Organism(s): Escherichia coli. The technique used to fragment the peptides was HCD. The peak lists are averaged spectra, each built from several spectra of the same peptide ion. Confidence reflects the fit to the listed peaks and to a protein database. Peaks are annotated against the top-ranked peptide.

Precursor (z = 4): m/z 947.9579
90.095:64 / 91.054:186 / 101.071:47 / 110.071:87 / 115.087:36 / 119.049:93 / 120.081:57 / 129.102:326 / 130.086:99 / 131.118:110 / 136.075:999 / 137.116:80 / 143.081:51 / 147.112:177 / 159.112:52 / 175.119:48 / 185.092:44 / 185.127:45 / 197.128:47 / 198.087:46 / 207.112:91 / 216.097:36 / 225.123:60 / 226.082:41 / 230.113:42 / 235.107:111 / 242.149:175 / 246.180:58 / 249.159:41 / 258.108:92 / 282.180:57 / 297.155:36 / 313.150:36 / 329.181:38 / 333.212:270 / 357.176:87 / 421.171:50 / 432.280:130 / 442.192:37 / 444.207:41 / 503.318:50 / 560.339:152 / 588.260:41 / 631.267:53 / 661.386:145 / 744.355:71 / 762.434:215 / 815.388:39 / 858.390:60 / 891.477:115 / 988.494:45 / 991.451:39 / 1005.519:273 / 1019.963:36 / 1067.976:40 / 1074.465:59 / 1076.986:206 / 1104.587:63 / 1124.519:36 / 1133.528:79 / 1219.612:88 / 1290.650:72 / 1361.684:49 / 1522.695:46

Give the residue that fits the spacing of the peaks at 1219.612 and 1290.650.
The two peaks differ by 71.038; this matches alanine (A), residue mass 71.037.

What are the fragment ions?
Q immonium at 101.07, int. AA-CO at 115.09, y1-H2O at 129.10, y1-NH3 at 130.09, Y immonium at 136.08, int. AA at 143.08, y1 at 147.11, int. AL at 185.13, int. TN-H2O at 198.09, int. YA-CO at 207.11, int. TN at 216.10, b2-NH3 at 225.12, int. TGA at 230.11, int. YA at 235.11, b2 at 242.15, y2 at 246.18, int. AAD at 258.11, a3 at 329.18, y3 at 333.21, b3 at 357.18, int. YAAD at 421.17, y4 at 432.28, b4 at 444.21, y5 at 503.32, y6 at 560.34, b11++ at 588.26, y7 at 661.39, y8 at 762.43, b8 at 858.39, y9 at 891.48, y10-NH3 at 988.49, y10 at 1005.52, b20-NH3++ at 1067.98, b10 at 1074.47, y11 at 1104.59, b21-NH3++ at 1124.52, y12 at 1219.61, y13 at 1290.65, y14 at 1361.68, b14 at 1522.70

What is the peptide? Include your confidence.
LQDSKGNDTDTYALKDTNGNLYAADVNETTGAVSVK
Certainty: secure
Next best: none close